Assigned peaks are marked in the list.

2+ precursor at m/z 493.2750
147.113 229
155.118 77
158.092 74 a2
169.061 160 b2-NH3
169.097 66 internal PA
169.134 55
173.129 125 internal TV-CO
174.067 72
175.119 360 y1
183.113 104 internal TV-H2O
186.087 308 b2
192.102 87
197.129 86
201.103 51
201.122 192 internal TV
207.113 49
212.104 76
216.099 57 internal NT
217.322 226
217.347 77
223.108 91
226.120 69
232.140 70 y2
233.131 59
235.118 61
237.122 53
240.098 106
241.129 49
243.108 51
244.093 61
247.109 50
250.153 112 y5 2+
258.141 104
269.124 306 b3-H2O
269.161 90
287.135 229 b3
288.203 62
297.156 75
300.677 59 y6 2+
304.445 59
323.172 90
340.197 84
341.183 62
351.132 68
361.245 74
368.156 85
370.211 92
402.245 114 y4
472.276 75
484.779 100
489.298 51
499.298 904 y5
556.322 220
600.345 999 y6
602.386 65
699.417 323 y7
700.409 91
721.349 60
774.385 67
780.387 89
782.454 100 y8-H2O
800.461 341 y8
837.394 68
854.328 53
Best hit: ANTVTPAVGR - 99%
Modifications: none
Elemental formula: C41H72N14O14
Monoisotopic mass: 984.5352 Da
Error: +0.2 ppm
Cleavages seen: 7 of 9
Neutral mass: 984.535 Da
Order not fixed by the main ion series: A1-N2, A7-V8

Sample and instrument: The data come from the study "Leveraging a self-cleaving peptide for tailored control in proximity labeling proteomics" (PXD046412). The biological material was derived from Homo sapiens. Sample conditions: material: cells; extract: streptavidin pull-down of biotinylated proteins. Digest: trypsin. Data were collected on Q Exactive HF. The peak lists were processed by MaxQuant, which moves fragments of known charge to their 1+ m/z.